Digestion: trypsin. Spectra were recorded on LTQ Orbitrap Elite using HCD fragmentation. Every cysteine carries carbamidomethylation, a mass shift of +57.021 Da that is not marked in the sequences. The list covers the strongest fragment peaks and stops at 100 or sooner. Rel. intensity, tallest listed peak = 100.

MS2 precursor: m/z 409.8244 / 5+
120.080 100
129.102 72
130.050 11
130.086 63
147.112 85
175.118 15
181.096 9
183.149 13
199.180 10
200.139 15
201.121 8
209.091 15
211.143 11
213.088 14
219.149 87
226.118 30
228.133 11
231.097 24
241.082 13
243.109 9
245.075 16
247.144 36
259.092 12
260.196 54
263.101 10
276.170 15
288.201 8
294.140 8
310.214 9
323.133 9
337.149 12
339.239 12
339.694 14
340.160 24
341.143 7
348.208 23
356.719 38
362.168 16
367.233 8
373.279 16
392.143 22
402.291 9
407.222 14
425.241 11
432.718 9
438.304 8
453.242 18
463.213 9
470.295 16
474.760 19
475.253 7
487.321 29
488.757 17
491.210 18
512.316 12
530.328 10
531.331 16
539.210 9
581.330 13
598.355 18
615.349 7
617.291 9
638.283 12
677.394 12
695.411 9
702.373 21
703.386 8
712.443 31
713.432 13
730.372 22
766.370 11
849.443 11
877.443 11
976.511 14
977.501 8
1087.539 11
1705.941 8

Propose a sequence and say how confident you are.
1. VFDEFKPLVEEPQNLIK, 99%

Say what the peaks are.
- immonium F, 120.080
- y1-18, 129.102
- y1-17, 130.086
- y1, 147.112
- internal PL-28, 183.149
- internal NL-28, 200.139
- internal PL, 211.143
- a2, 219.149
- internal PQ, 226.118
- internal NL, 228.133
- internal EE-28, 231.097
- internal EE-18, 241.082
- internal QN, 243.109
- internal DE, 245.075
- b2, 247.144
- internal EE, 259.092
- y2, 260.196
- internal FD, 263.101
- internal FK, 276.170
- internal PLV, 310.214
- internal KPL, 339.239
- internal PQN, 340.160
- y6-17^2+, 348.208
- y6^2+, 356.719
- b3, 362.168
- y3, 373.279
- internal FDE, 392.143
- internal KPLV, 438.304
- internal PQNL, 453.242
- a4, 463.213
- y4-17, 470.295
- y4, 487.321
- b8^2+, 488.757
- b4, 491.210
- internal FDEF, 539.210
- y5-17, 598.355
- b5, 638.283
- y6-17, 695.411
- b6, 766.370
- b8, 976.511

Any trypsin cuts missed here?
None.